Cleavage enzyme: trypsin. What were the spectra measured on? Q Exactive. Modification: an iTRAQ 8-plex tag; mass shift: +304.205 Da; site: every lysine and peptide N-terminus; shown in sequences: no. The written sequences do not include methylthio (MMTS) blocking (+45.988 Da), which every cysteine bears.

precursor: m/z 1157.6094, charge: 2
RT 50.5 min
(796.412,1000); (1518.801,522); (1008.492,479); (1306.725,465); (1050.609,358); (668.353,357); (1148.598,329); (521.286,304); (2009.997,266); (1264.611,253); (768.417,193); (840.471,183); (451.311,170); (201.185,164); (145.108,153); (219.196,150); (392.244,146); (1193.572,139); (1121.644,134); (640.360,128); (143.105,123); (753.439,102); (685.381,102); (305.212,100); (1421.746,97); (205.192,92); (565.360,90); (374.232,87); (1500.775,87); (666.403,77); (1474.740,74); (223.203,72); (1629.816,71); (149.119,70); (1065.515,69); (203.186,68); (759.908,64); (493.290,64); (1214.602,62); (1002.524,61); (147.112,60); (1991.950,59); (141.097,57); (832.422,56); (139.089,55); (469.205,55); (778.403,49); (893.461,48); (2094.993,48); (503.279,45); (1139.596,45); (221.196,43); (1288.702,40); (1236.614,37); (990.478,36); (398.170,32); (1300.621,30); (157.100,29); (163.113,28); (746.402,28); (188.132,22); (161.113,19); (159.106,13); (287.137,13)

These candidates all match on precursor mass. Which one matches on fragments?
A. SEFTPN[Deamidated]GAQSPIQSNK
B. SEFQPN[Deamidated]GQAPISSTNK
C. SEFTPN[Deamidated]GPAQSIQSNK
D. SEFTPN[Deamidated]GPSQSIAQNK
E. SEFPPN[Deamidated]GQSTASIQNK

B, that is, SEFQPN[Deamidated]GQAPISSTNK.

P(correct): 0.99
Identified fragments: b4+ = 796.412; y12+ = 1518.801; b6+ = 1008.492; y10+ = 1306.725; y7+ = 1050.609; b3+ = 668.353; prec-H2O++ = 1148.598; b2+ = 521.286; b9+ = 1264.611; a4+ = 768.417; y5+ = 840.471; b1+ = 392.244; b8+ = 1193.572; y8+ = 1121.644; a3+ = 640.360; y4+ = 753.439; whole tag = 305.212; y11+ = 1421.746; y2+ = 565.360; y3+ = 666.403; b11+ = 1474.740; b7+ = 1065.515; y12++ = 759.908; a2+ = 493.290; int(PN[Deamidated]GQA) = 469.205; b4-H2O+ = 778.403; b5+ = 893.461; b2-H2O+ = 503.279; y10-H2O+ = 1288.702; a9+ = 1236.614; b6-H2O+ = 990.478